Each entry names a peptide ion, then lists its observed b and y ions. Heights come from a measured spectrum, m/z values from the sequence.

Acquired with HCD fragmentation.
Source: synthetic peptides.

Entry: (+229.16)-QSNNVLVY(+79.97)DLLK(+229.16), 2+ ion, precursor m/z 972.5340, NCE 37
[
358.229 | 38.0 (b1)
376.276 | 100.0 (y1)
445.261 | 12.0 (b2)
489.360 | 28.0 (y2)
559.304 | 16.0 (b3)
602.444 | 49.0 (y3)
673.347 | 45.0 (b4)
717.471 | 13.0 (y4)
772.415 | 46.0 (b5)
885.499 | 38.0 (b6)
960.500 | 16.0 (y5)
984.568 | 24.0 (b7)
1059.569 | 13.0 (y6)
1172.653 | 17.0 (y7)
1227.597 | 5.0 (b8)
1271.721 | 4.0 (y8)
1342.624 | 14.0 (b9)
1385.764 | 3.0 (y9)
1455.708 | 5.0 (b10)
1568.792 | 5.0 (b11)
1586.839 | 5.0 (y11)
]

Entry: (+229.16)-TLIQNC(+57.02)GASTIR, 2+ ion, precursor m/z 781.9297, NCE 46
[
175.119 | 70.0 (y1)
288.203 | 13.0 (y2)
331.218 | 100.0 (b1)
389.251 | 7.0 (y3)
444.302 | 88.0 (b2)
476.283 | 6.0 (y4)
547.320 | 4.0 (y5)
557.386 | 58.0 (b3)
604.341 | 9.0 (y6)
685.445 | 29.0 (b4)
764.372 | 6.0 (y7)
799.488 | 12.0 (b5)
878.415 | 6.0 (y8)
959.518 | 2.0 (b6)
1006.473 | 5.0 (y9)
1016.540 | 4.0 (b7)
1087.577 | 2.0 (b8)
1119.557 | 4.0 (y10)
1232.642 | 3.0 (y11)
]

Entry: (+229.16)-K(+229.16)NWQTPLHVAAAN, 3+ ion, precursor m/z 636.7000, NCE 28
[
133.061 | 7.7 (y1)
204.098 | 5.8 (y2)
275.135 | 3.8 (y3)
294.218 | 3.8 (b1(2+))
346.172 | 5.8 (y4)
351.239 | 1.9 (b2(2+))
444.279 | 1.9 (b3(2+))
445.241 | 3.8 (y5)
508.308 | 5.8 (b4(2+))
558.832 | 19.2 (b5(2+))
582.299 | 1.9 (y6)
607.358 | 3.8 (b6(2+))
663.900 | 100.0 (b7(2+))
732.430 | 67.3 (b8(2+))
781.964 | 15.4 (b9(2+))
792.436 | 1.9 (y8)
817.483 | 9.6 (b10(2+))
853.001 | 3.8 (b11(2+))
888.520 | 1.9 (b12(2+))
1116.657 | 1.9 (b5)
]

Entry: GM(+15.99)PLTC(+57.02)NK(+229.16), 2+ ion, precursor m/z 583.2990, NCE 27
[
205.064 | 9.0 (b2)
302.117 | 2.0 (b3)
376.202 | 3.0 (y4(2+))
376.276 | 3.0 (y1)
415.201 | 4.0 (b4)
481.271 | 100.0 (y6(2+))
490.319 | 5.0 (y2)
516.249 | 4.0 (b5)
650.349 | 10.0 (y3)
751.397 | 19.0 (y4)
961.534 | 12.0 (y6)
]

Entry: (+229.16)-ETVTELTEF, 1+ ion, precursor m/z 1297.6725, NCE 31
[
359.213 | 28.0 (b1)
460.260 | 46.0 (b2)
559.329 | 47.0 (b3)
660.377 | 39.0 (b4)
789.419 | 100.0 (b5)
902.503 | 43.0 (b6)
1003.551 | 17.0 (b7)
1132.594 | 10.0 (b8)
]

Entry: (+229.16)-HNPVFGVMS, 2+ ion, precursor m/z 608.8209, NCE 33
[
106.050 | 1.0 (y1)
237.090 | 29.0 (y2)
339.200 | 60.0 (b4(2+))
367.229 | 12.0 (b1)
412.734 | 23.0 (b5(2+))
441.245 | 100.0 (b6(2+))
481.272 | 59.0 (b2)
490.779 | 4.0 (b7(2+))
540.249 | 1.0 (y5)
578.325 | 4.0 (b3)
677.393 | 21.0 (b4)
824.462 | 8.0 (b5)
881.483 | 28.0 (b6)
980.552 | 13.0 (b7)
]

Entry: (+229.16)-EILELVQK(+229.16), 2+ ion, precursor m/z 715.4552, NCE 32
[
359.213 | 93.0 (b1)
376.276 | 59.0 (y1)
472.297 | 74.0 (b2)
504.334 | 83.0 (y2)
585.381 | 56.0 (b3)
603.403 | 64.0 (y3)
714.424 | 100.0 (b4)
716.487 | 67.0 (y4)
827.508 | 84.0 (b5)
845.529 | 61.0 (y5)
926.576 | 71.0 (b6)
958.613 | 73.0 (y6)
1054.635 | 28.0 (b7)
1071.698 | 51.0 (y7)
]

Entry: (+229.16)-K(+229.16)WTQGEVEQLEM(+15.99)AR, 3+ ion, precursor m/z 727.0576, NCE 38
[
175.119 | 39.0 (y1)
246.156 | 19.0 (y2)
294.218 | 24.0 (b1(2+))
387.257 | 17.0 (b2(2+))
393.191 | 5.0 (y3)
437.781 | 34.0 (b3(2+))
501.810 | 31.0 (b4(2+))
522.234 | 3.0 (y4)
530.321 | 18.0 (b5(2+))
587.428 | 15.0 (b1)
594.843 | 100.0 (b6(2+))
635.318 | 3.0 (y5)
644.377 | 46.0 (b7(2+))
708.898 | 64.0 (b8(2+))
763.377 | 4.0 (y6)
772.927 | 59.0 (b9(2+))
829.469 | 19.0 (b10(2+))
874.555 | 4.0 (b3)
892.419 | 2.0 (y7)
893.991 | 8.0 (b11(2+))
1002.614 | 3.0 (b4)
1188.678 | 5.0 (b6)
1416.789 | 3.0 (b8)
]

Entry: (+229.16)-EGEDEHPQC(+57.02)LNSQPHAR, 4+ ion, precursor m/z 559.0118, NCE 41
[
175.119 | 26.0 (y1)
192.111 | 6.0 (y3(2+))
240.638 | 14.0 (y4(2+))
246.156 | 18.0 (y2)
348.183 | 2.0 (y6(2+))
359.213 | 8.0 (b1)
383.215 | 22.0 (y3)
416.234 | 5.0 (b2)
463.706 | 25.0 (b6(2+))
480.268 | 100.0 (y4)
512.233 | 6.0 (b7(2+))
545.277 | 8.0 (b3)
576.262 | 45.0 (b8(2+))
608.326 | 3.0 (y5)
656.277 | 24.0 (b9(2+))
660.304 | 54.0 (b4)
695.358 | 9.0 (y6)
712.819 | 5.0 (b10(2+))
769.841 | 5.0 (b11(2+))
789.346 | 50.0 (b5)
809.401 | 6.0 (y7)
813.357 | 3.0 (b12(2+))
922.485 | 3.0 (y8)
926.405 | 41.0 (b6)
1082.516 | 4.0 (y9)
]